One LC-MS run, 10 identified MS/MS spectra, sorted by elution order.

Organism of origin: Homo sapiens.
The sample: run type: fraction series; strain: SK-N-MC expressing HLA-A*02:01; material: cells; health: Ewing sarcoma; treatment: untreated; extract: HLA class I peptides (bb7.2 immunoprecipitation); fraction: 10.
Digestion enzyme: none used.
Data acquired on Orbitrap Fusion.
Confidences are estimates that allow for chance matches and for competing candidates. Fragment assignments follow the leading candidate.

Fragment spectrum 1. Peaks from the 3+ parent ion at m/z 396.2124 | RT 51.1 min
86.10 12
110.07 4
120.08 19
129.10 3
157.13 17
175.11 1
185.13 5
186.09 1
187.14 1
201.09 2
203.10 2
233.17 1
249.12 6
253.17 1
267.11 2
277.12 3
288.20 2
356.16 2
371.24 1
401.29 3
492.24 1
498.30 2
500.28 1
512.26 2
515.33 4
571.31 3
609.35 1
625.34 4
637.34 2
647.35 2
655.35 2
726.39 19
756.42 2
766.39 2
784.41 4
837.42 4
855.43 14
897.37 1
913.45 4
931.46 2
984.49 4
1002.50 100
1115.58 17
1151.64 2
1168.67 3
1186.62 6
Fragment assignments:
* 356.16 = y3
* 512.26 = y4
* 625.34 = y5
* 726.39 = y6
* 855.43 = y7
* 1002.50 = y8
* 1115.58 = y9
* 185.13 = b2
* 201.09 = y2-H2O
* 837.42 = y7-H2O
* 984.49 = y8-H2O
* 157.13 = a2
* 1186.62 = prec
* 249.12 = int(FE-CO)
* 267.11 = int(HE)
* 277.12 = int(FE)
* 371.24 = int(TIR)
* 500.28 = int(ETIR)
* 86.10 = Imm-L/I
* 110.07 = Imm-H
* 120.08 = Imm-F
Possible identities:
#1 ALFETIRHEA 0.99
Error: +1.0 ppm
Matched intensity: 83%
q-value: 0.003
Organism: Homo sapiens

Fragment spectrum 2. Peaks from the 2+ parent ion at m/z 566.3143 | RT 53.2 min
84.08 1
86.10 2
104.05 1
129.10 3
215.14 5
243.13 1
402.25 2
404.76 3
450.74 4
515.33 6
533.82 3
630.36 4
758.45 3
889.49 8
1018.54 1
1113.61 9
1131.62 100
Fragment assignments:
* 402.25 = y3
* 515.33 = y4
* 630.36 = y5
* 758.45 = y6
* 889.49 = y7
* 243.13 = b2
* 215.14 = a2
* 1131.62 = prec
* 84.08 = Imm-K-NH3
* 86.10 = Imm-L/I
* 104.05 = Imm-M
Possible identities:
#1 EIMKDIRNL 0.99
Error: +2.0 ppm
Matched intensity: 85%
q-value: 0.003
Organism: Homo sapiens

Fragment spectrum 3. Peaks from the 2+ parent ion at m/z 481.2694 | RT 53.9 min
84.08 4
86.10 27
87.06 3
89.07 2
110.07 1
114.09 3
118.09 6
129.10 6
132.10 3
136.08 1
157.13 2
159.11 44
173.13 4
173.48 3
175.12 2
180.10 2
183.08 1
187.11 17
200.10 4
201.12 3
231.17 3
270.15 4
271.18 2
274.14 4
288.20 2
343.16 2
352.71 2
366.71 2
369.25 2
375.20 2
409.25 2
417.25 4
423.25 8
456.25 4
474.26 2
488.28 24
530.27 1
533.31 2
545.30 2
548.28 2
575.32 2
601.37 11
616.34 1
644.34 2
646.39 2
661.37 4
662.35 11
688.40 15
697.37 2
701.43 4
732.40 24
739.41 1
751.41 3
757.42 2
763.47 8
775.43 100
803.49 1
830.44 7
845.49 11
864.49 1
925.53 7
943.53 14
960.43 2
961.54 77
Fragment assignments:
* 132.10 = y1
* 288.20 = y2
* 417.25 = y3
* 488.28 = y4
* 601.37 = y5
* 688.40 = y6
* 775.43 = y7
* 187.11 = b2
* 274.14 = b3
* 474.26 = b5
* 545.30 = b6
* 830.44 = b8
* 114.09 = y1-H2O
* 271.18 = y2-NH3
* 757.42 = y7-H2O
* 343.16 = b4-H2O
* 456.25 = b5-H2O
* 159.11 = a2
* 961.54 = prec
* 173.13 = int(SL-CO)
* 201.12 = int(SL)
* 86.10 = Imm-L/I
Possible identities:
#1 SVSSLAERL 0.99
Error: +0.2 ppm
Matched intensity: 68%
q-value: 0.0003
Organism: Homo sapiens

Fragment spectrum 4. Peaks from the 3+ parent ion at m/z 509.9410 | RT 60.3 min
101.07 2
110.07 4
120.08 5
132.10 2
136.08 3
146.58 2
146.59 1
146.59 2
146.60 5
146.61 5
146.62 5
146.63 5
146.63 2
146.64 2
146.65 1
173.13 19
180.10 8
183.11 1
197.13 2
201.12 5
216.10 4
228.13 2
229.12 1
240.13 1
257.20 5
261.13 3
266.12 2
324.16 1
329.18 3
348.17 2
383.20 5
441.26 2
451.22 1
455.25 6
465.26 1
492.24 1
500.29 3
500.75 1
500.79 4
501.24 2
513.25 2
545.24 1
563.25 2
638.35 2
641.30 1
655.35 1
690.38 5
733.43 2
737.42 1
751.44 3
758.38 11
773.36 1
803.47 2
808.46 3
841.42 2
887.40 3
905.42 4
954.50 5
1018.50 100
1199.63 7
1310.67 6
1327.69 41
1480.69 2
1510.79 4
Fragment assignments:
* 638.35 = y5
* 737.42 = y6
* 808.46 = y7
* 1199.63 = y10
* 1327.69 = y11
* 201.12 = b2
* 329.18 = b3
* 492.24 = y4-H2O
* 1310.67 = y11-NH3
* 655.35 = y11-H2O 2+
* 183.11 = b2-H2O
* 173.13 = a2
* 101.07 = Imm-Q
* 136.08 = Imm-Y
Possible identities:
#1 SLQDYIAVKEKYA 0.90
Error: +2.0 ppm
Matched intensity: 28%
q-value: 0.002
Organism: Homo sapiens
Further peaks fit a co-eluting peptide: LM[Oxidation]DFIHQV [z=2] - b2 261.13, y3 383.20, y6 758.38, b6 773.36, y7 905.42

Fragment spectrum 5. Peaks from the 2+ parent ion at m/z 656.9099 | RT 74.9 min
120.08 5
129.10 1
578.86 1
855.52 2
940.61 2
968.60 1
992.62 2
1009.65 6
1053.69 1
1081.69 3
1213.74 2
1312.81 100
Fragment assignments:
* 1009.65 = y9
* 578.86 = y10 2+
* 855.52 = b8
* 968.60 = b9
* 1081.69 = b10
* 992.62 = y9-NH3
* 129.10 = a2
* 940.61 = a9
* 1053.69 = a10
* 1312.81 = prec
* 120.08 = Imm-F
Possible identities:
#1 GVFPLRGKILNV 0.90
Error: +1.9 ppm
Matched intensity: 98%
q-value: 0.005

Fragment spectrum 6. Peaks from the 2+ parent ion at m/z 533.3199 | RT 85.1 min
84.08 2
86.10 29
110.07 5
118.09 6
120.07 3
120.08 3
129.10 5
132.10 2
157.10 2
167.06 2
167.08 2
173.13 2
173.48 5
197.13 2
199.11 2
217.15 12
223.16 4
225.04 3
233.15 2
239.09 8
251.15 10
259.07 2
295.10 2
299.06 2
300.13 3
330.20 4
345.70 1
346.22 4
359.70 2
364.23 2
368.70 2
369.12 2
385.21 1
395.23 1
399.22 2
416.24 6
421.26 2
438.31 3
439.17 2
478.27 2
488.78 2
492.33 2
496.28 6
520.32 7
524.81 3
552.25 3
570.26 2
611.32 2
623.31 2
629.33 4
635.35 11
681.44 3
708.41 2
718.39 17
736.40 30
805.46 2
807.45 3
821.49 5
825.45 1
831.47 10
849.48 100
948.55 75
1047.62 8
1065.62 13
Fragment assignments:
* 118.09 = y1
* 217.15 = y2
* 251.15 = b2
* 364.23 = b3
* 421.26 = b4
* 520.32 = b5
* 635.35 = b6
* 736.40 = b7
* 368.70 = b7 2+
* 849.48 = b8
* 948.55 = b9
* 346.22 = b3-H2O
* 718.39 = b7-H2O
* 359.70 = b7-H2O 2+
* 831.47 = b8-H2O
* 416.24 = b8-H2O 2+
* 223.16 = a2
* 492.33 = a5
* 708.41 = a7
* 821.49 = a8
* 129.10 = int(GV-CO)
* 157.10 = int(GV)
* 385.21 = int(LGVD)
* 86.10 = Imm-L/I
* 110.07 = Imm-H
Possible identities:
#1 HLLGVDTLVV 0.99
Error: +2.1 ppm
Matched intensity: 75%
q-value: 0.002
Organism: Homo sapiens

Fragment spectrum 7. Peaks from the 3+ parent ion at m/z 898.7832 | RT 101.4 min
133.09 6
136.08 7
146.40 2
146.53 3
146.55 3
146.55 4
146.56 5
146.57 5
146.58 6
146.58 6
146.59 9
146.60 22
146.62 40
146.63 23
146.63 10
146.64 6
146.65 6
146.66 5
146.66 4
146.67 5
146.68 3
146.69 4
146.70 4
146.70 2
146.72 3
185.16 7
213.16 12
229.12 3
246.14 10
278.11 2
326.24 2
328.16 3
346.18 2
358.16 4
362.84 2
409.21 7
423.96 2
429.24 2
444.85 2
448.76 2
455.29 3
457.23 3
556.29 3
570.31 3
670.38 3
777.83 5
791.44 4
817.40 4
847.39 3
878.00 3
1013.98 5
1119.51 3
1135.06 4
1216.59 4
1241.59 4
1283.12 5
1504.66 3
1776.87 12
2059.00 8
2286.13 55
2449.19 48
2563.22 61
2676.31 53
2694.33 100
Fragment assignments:
* 246.14 = y2
* 409.21 = y3
* 1241.59 = y21 2+
* 213.16 = b2
* 326.24 = b3
* 455.29 = b4
* 570.31 = b5
* 1776.87 = b15
* 2059.00 = b18
* 2286.13 = b20
* 2449.19 = b21
* 2563.22 = b22
* 229.12 = y2-NH3
* 1135.06 = b20-NH3 2+
* 1216.59 = b21-NH3 2+
* 185.16 = a2
* 2694.33 = prec
* 328.16 = int(PFT-H2O)
* 346.18 = int(PFT)
* 358.16 = int(IED)
* 457.23 = int(IEDV)
* 136.08 = Imm-Y
Possible identities:
#1 VLIEDVPFTEKDFENGPQNIYNL 0.90
Error: +2.0 ppm
Matched intensity: 55%
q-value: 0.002
Organism: Homo sapiens

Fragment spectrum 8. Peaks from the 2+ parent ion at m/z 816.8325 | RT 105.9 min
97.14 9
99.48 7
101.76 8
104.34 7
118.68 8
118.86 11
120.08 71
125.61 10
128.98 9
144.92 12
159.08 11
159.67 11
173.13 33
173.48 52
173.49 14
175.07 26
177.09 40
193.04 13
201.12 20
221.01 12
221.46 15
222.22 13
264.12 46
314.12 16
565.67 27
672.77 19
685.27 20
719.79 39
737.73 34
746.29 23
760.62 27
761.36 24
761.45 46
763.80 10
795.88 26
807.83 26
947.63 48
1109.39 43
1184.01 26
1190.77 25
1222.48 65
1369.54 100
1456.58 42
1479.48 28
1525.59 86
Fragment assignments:
* 177.09 = y2
* 264.12 = y3
* 201.12 = b2
* 1109.39 = b10
* 1222.48 = b11
* 1369.54 = b12
* 1456.58 = b13
* 159.08 = y2-H2O
* 746.29 = b7-H2O
* 1525.59 = b14-H2O
* 173.13 = a2
* 807.83 = prec-H2O 2+
* 175.07 = int(SS)
* 120.08 = Imm-F
Possible identities:
#1 SLFGDDEDDDLFSSA 0.90
Error: +1.8 ppm
Matched intensity: 50%
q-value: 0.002

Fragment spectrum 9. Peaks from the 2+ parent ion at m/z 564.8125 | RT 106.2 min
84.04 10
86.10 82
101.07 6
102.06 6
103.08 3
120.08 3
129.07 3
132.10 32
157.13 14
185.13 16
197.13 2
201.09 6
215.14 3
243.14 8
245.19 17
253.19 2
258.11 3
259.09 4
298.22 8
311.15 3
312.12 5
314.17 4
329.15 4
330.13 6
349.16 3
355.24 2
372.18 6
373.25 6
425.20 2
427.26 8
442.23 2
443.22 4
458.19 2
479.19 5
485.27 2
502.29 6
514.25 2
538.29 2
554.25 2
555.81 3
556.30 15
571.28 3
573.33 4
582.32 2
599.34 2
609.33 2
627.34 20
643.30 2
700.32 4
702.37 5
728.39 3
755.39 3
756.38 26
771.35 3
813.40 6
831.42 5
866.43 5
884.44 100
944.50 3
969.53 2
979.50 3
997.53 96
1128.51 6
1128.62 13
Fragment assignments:
* 132.10 = y1
* 245.19 = y2
* 373.25 = y3
* 502.29 = y4
* 573.33 = y5
* 702.37 = y6
* 831.42 = y7
* 944.50 = y8
* 185.13 = b2
* 298.22 = b3
* 427.26 = b4
* 556.30 = b5
* 627.34 = b6
* 756.38 = b7
* 884.44 = b8
* 997.53 = b9
* 355.24 = y3-H2O
* 485.27 = y4-NH3
* 813.40 = y7-H2O
* 538.29 = b5-H2O
* 609.33 = b6-H2O
* 866.43 = b8-H2O
* 157.13 = a2
* 599.34 = a6
* 728.39 = a7
* 969.53 = a9
* 555.81 = prec-H2O 2+
* 1128.62 = prec
* 201.09 = int(EA)
* 215.14 = int(LE-CO)
* 243.14 = int(LE)
* 258.11 = int(EQ)
* 259.09 = int(EE)
* 312.12 = int(EEA-H2O)
* 329.15 = int(AEQ)
* 330.13 = int(EEA)
* 372.18 = int(LEE)
* 442.23 = int(AEQL)
* 458.19 = int(EAEQ)
* 84.04 = Imm-E-H2O
* 86.10 = Imm-L/I
* 101.07 = Imm-Q
* 102.06 = Imm-E
Possible identities:
#1 ALLEEAEQLL 0.99
Error: +2.7 ppm
Matched intensity: 90%
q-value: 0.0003
Organism: Homo sapiens

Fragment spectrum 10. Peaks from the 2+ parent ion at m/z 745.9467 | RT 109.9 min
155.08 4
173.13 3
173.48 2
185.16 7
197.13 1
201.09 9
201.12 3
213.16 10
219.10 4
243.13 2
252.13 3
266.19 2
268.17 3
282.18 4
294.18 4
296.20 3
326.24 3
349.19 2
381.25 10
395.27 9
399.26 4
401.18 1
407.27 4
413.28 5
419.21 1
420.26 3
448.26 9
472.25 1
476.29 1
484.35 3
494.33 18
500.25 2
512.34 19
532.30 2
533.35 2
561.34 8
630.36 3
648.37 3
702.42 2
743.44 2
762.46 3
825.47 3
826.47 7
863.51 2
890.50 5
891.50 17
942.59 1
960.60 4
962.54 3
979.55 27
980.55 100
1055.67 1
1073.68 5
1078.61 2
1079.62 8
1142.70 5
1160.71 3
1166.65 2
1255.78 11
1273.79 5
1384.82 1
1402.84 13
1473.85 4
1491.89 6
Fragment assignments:
* 219.10 = y2
* 419.21 = y4
* 532.30 = y5
* 825.47 = y8
* 979.55 = y10
* 1078.61 = y11
* 213.16 = b2
* 326.24 = b3
* 413.28 = b4
* 512.34 = b5
* 201.09 = y2-H2O
* 395.27 = b4-H2O
* 494.33 = b5-H2O
* 185.16 = a2
* 484.35 = a5
* 252.13 = int(PGP)
* 294.18 = int(PPV)
* 349.19 = int(PGPP)
* 407.27 = int(PPVL)
* 448.26 = int(PGPPV)
* 561.34 = int(PGPPVL)
Possible identities:
#1 VLLSVPGPPVLSLEA 0.99
Error: +2.2 ppm
Matched intensity: 36%
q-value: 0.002
Organism: Homo sapiens